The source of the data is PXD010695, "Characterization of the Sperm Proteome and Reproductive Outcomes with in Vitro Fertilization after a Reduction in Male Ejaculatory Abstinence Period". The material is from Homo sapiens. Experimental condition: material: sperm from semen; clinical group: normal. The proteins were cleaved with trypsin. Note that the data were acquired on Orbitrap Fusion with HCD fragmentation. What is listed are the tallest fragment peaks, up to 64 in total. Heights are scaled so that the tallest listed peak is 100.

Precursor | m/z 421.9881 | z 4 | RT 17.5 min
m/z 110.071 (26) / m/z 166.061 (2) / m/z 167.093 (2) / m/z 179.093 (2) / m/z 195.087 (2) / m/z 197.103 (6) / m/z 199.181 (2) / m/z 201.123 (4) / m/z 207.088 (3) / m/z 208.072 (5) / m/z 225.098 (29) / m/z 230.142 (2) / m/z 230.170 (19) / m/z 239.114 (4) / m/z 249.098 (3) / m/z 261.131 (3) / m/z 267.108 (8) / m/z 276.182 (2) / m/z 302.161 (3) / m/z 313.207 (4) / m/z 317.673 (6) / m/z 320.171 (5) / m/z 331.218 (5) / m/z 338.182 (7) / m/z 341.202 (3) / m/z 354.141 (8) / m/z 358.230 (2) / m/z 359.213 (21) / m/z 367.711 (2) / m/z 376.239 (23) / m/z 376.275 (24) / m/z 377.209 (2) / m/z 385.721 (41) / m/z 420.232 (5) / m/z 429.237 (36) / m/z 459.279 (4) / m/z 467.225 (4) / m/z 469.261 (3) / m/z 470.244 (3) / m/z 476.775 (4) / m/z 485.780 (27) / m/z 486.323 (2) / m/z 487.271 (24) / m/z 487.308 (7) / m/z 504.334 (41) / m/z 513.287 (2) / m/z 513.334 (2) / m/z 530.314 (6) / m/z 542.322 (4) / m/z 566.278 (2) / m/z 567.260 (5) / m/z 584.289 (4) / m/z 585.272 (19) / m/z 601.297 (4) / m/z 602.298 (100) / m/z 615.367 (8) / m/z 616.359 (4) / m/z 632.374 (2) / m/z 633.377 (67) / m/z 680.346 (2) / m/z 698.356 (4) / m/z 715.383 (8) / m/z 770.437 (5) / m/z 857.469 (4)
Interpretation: [TMT6plex]-EQDLLSHEQK[TMT6plex] (confidence 0.99)
Error: +2.1 ppm
Cleavages seen: 9 of 9
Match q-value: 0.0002
Measured neutral mass: 1683.923 Da
Residues whose order the peaks leave open: none
Matched peaks:
110.07,immonium H
197.10,internal-SH-CO
201.12,internal-LS
207.09,internal-SH-H2O
225.10,internal-SH
230.17,cleaved tag
239.11,internal-HE-CO
249.10,internal-HE-H2O
267.11,internal-HE
320.17,internal-LSH-H2O
331.22,a1
338.18,internal-LSH
354.14,internal-SHE
359.21,b1
376.28,y1
377.21,y4-NH3(2+)
385.72,y4(2+)
420.23,y5-H2O(2+)
429.24,y5(2+)
459.28,a2
467.23,internal-LSHE
469.26,b2-H2O
470.24,b2-NH3
476.78,y6-H2O(2+)
485.78,y6(2+)
486.32,y2-H2O
487.27,b2
487.31,y2-NH3
504.33,y2
542.32,y7(2+)
584.29,b3-H2O
585.27,b3-NH3
602.30,b3
615.37,y3-H2O
633.38,y3
698.36,b4-NH3
715.38,b4
770.44,y4
857.47,y5